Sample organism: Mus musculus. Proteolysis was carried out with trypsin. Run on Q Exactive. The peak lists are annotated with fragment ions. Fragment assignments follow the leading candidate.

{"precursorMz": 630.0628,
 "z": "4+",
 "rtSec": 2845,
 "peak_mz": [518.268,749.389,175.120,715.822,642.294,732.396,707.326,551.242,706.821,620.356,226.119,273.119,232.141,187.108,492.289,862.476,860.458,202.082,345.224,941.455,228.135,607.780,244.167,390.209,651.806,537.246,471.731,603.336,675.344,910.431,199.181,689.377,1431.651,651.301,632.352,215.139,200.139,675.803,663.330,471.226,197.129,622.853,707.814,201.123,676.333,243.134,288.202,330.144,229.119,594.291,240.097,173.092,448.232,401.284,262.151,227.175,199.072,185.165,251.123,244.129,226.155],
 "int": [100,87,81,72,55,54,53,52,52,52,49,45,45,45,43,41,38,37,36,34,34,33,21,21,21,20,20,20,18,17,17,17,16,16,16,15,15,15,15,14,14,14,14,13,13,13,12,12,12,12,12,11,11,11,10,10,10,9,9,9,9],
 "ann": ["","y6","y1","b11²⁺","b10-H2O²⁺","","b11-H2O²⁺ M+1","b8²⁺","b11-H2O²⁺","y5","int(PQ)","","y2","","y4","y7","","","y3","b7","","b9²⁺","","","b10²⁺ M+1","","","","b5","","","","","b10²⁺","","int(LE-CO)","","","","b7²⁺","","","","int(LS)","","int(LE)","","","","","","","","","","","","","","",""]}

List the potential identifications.
RFLEEHEC[Carbamidomethyl]LSEPQLEQFLGR
Chance of being right: 99%

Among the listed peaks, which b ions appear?
b5, b7, b8, b9, b10 and b11.